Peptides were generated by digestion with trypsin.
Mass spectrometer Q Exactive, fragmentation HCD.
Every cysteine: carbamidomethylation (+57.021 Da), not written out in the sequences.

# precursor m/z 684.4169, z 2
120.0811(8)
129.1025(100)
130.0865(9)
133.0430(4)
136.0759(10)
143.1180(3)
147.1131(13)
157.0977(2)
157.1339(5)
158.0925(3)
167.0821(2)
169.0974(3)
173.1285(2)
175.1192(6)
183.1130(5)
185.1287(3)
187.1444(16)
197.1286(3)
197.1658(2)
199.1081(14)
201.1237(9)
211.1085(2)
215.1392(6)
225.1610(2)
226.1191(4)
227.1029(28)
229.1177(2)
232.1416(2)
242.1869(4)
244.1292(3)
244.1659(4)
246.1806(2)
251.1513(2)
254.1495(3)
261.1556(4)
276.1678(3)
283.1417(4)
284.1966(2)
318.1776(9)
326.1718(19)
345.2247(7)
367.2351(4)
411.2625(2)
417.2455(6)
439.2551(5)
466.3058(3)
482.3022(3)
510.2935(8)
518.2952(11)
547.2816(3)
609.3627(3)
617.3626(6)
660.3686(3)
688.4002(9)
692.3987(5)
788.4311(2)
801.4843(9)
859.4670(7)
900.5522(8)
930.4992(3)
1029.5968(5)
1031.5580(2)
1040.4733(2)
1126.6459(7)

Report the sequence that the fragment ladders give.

For the precursor at m/z 684.4169 in charge state 2+, the neutral mass is 1366.819 Da.

The y series goes from the C-terminus, and its starting value is water plus a proton (19.018):
y1 147.1131: +128.0953 = K
y2 261.1556: +114.0425 = N
y3 318.1776: +57.0220 = G
y4 417.2455: +99.0679 = V
y5 518.2952: +101.0497 = T
y6 617.3626: +99.0674 = V
y7 688.4002: +71.0376 = A
y8 801.4843: +113.0841 = L/I
y9 900.5522: +99.0679 = V
y10 1029.5968: +129.0446 = E
y11 1126.6459: +97.0491 = P
Gap between the last y ion and the whole peptide (MH+): 241.18 = possibly K + L/I

Combined: [gap 241.18]PEVLAVTVGNK. These steps give only the mass of each gap. L = Leu or Ile.

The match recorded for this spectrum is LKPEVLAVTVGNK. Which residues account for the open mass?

241.18 Da is LK, whose residues add up to 241.179.
Total: 1366.818 Da calculated, 1366.819 Da from the precursor.

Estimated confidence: very high, 99%
Peak assignments: y1 (147.11) | y2 (261.16) | y3 (318.18) | y4 (417.25) | y5 (518.30) | y6 (617.36) | y7 (688.40) | y8 (801.48) | y9 (900.55) | y10 (1029.60) | y11 (1126.65) | b2 (242.19) | y1-H2O (129.10) | y1-NH3 (130.09) | y2-NH3 (244.13) | b2-NH3 (225.16) | b7-H2O²⁺ (367.24) | internal-VLA (284.20) | internal-PEV (326.17) | internal-PEVL (439.26) | internal-PEVLA (510.29) | internal-PEVLAV (609.36)
Probably co-isolated: STM[+15.9949]TAAQISDLGR (2+, m/z 683.83): y1 (175.12) | y2 (232.14) | y3 (345.22) | y5 (547.28) | y6 (660.37) | y7 (788.43) | y8 (859.47) | y9 (930.50)